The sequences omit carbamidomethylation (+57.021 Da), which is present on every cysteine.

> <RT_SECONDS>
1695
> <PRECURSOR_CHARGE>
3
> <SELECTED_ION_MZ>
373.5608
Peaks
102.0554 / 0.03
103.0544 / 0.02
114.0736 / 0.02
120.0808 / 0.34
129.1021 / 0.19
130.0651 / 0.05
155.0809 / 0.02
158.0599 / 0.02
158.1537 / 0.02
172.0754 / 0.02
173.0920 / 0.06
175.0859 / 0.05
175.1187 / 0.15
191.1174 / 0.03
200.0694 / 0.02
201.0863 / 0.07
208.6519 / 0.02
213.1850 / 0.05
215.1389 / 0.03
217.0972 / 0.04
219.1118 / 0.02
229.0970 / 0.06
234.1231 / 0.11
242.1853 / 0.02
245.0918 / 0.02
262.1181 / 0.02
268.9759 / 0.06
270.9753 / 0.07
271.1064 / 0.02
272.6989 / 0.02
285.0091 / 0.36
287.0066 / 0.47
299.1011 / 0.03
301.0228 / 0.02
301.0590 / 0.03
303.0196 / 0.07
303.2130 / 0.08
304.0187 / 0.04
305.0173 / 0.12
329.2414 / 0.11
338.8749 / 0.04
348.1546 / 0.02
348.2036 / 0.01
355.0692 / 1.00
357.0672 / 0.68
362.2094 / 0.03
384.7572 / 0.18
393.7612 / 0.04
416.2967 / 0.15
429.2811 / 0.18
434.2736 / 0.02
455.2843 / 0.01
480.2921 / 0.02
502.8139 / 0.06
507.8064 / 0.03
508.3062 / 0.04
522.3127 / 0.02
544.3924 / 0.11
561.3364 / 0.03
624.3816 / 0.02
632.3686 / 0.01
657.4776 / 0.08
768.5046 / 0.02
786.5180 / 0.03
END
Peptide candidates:
#1 NFAELKIKR - 99%
Modifications: none; Calculated monoisotopic mass: 1117.6608 Da; Bond coverage: 8 of 8; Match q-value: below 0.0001; Organism: Homo sapiens; Order not shown by the fragments: none
Explained peaks:
120.08 → F immonium
429.28 → y7(2+)
384.76 → y6-H2O(2+)
175.12 → y1
416.30 → y3
234.12 → a2
329.24 → y5(2+)
544.39 → y4
657.48 → y5
303.21 → y2
502.81 → y8(2+)
393.76 → y6(2+)
786.52 → y6
102.06 → E immonium
245.09 → b2-NH3
272.70 → y4(2+)
262.12 → b2
348.15 → internal FAE
208.65 → y3(2+)
768.50 → y6-H2O

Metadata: In terms of species, the sample is from Homo sapiens. Sample details: treatment: untreated. The proteins underwent trypsin digestion. Spectra from Orbitrap Exploris 240, fragmentation method HCD.